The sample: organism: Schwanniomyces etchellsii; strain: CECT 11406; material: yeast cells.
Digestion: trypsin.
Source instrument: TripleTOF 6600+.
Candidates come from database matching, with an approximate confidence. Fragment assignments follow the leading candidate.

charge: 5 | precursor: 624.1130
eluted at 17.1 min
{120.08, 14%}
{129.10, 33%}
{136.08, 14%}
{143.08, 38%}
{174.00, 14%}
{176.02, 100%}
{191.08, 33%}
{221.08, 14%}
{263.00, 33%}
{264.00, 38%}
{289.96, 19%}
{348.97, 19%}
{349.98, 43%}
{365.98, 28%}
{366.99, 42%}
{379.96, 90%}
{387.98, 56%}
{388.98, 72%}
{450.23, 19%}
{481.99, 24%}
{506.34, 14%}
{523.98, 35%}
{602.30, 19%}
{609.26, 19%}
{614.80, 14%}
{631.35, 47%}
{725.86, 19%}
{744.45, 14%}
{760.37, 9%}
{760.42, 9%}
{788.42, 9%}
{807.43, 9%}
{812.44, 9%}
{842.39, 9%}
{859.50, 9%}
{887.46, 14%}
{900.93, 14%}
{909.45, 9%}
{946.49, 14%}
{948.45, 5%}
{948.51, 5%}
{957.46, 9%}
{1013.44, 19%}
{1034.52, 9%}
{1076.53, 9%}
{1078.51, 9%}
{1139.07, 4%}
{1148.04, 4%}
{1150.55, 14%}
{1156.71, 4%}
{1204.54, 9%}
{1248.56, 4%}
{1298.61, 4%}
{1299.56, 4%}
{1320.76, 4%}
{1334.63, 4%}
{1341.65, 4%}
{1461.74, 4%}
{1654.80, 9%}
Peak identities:
  631.35 y6
  946.49 y9
  602.30 y11^2
  1013.44 b9
  900.93 b16^2
  957.46 b17^2
  1334.63 b12-NH3
  1654.80 b15-H2O
  1298.61 b24-H2O^2
  191.08 a2
  136.08 Imm-Y
Proposed peptides:
- SMNEVHESVIKPGYTQLQESDIGAEAKR, 0.60